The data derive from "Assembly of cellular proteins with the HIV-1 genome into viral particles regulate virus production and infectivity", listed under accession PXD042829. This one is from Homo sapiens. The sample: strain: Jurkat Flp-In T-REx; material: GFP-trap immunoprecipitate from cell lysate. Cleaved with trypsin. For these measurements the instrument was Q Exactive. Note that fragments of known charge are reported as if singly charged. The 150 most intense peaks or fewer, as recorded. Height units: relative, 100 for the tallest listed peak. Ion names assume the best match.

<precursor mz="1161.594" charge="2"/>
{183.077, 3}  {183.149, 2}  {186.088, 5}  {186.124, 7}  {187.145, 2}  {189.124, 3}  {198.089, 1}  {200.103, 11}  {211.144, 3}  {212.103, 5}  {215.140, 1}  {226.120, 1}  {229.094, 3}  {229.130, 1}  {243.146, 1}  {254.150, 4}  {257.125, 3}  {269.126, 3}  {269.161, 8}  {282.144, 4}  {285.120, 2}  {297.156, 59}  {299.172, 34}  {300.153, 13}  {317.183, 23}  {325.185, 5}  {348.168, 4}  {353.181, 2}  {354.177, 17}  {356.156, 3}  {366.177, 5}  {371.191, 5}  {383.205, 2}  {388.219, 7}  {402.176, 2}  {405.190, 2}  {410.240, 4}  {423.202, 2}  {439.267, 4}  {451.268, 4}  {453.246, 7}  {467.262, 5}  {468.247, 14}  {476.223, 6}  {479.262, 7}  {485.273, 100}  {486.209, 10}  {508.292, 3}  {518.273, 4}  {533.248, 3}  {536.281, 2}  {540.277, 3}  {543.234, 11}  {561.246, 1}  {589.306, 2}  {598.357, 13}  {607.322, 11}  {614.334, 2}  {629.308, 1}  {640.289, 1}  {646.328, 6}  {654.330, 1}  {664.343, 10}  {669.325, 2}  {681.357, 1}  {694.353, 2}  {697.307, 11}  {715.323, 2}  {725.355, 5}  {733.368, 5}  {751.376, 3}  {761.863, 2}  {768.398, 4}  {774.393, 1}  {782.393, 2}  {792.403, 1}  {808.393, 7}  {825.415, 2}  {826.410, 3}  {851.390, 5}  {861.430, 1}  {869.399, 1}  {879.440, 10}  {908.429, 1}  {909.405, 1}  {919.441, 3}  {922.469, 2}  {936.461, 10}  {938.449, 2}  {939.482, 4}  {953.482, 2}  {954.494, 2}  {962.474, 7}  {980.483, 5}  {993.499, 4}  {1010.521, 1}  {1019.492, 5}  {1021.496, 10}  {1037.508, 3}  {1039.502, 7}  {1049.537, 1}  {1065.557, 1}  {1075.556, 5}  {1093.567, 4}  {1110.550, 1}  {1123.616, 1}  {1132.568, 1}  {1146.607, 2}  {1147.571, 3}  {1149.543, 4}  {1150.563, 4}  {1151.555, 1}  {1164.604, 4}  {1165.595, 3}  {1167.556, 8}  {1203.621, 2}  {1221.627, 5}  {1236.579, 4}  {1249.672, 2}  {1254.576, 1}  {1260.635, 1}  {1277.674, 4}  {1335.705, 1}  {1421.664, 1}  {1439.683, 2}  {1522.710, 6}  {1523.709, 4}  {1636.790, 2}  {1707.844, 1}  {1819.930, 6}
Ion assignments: internal GAG at 186.09 | y2 at 189.12 | internal GPG at 212.10 | internal AGP at 226.12 | b4 at 229.09 | internal AQG at 257.13 | internal GPGG at 269.13 | internal PAQ at 297.16 | y3-H2O at 299.17 | y3-NH3 at 300.15 | y3 at 317.18 | internal PGGL at 325.19 | internal PAQG at 354.18 | internal PGPGG at 366.18 | y4-NH3 at 371.19 | y4 at 388.22 | internal LPAQ at 410.24 | internal PGGLQ at 453.25 | y5-NH3 at 468.25 | internal PGPGGL at 479.26 | y5 at 485.27 | b7-H2O at 486.21 | a8 at 533.25 | internal PGGLQS at 540.28 | b8-H2O at 543.23 | b8 at 561.25 | y6 at 598.36 | b9-H2O at 640.29 | b10-H2O at 697.31 | b10 at 715.32 | b12-H2O at 851.39 | b12 at 869.40 | b14-H2O at 1021.50 | b14 at 1039.50 | b15-H2O at 1149.54 | b15 at 1167.56 | b16-H2O at 1236.58 | b16 at 1254.58 | b18-H2O at 1421.66 | b18 at 1439.68 | b19-H2O at 1522.71 | b19-H2O isotope at 1523.71 | b20-NH3 at 1636.79 | b22-H2O at 1819.93
First choice: GGGGFGAGPGPGGLQSGQTIALPAQGL
Confidence: good
Next best: none
Mods: none | Molecular formula: C101H160N30O33 | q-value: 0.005 | From protein: Transcriptional regulator protein Pur-beta (PURB, Q96QR8) | Order not fixed by the main ion series: F5-G8, P9-G10, P11-G12, G13-L14, G17-Q18, T19-A21, G26-L27